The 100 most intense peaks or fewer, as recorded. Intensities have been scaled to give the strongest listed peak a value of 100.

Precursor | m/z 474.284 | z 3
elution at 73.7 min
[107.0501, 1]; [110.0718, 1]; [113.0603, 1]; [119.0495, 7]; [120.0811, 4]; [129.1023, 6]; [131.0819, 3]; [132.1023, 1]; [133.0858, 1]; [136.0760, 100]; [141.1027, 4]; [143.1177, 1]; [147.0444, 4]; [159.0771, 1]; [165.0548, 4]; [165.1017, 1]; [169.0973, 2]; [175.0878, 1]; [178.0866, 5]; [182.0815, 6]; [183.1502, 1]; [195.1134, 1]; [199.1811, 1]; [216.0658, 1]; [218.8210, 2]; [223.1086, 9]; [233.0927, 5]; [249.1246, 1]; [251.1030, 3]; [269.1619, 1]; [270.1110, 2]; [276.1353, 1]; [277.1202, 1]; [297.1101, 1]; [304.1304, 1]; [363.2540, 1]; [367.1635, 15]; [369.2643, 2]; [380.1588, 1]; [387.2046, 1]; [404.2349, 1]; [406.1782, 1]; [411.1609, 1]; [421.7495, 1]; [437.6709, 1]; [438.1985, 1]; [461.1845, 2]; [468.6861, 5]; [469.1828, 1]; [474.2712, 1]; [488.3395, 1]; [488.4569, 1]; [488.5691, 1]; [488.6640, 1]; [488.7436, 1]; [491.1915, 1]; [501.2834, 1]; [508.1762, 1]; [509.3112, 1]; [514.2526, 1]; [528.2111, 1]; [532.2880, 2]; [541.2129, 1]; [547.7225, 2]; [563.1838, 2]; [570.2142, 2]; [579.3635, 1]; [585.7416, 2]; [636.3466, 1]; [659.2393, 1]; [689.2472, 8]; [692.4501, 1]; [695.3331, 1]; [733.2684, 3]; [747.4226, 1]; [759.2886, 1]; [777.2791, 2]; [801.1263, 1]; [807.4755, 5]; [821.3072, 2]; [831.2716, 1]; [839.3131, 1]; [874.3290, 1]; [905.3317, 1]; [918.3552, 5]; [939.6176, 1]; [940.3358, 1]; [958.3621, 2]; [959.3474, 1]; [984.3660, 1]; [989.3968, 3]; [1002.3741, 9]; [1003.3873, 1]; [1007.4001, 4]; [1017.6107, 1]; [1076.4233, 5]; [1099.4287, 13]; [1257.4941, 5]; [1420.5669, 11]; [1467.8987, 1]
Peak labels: imm. F (120.0811), imm. Y (136.0760), y1 (182.0815), int(FQ) (276.1353), b3-NH3 (387.2046), b3 (404.2349), b7(2+) (421.7495), b4 (501.2834), y8(2+) (509.3112), y4 (579.3635), y5 (692.4501), y6 (807.4755), y8 (1017.6107)
Proposed peptide: KFQPIDLIRKY (very likely, 90%)
Formula: C68H109N17O16; Share of listed intensity explained: 38%; Protein match: Anoctamin-2 (ANO2, Q9NQ90); Protein positions: 345-355; Taxon: Homo sapiens; Neutral mass: 1419.830 Da

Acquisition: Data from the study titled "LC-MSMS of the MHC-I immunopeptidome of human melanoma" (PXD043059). The sample under study is from Homo sapiens. Sample conditions: extract: MHC class I immunoprecipitated peptides. Measurement was carried out with no protease digestion. Acquired on orbitrap.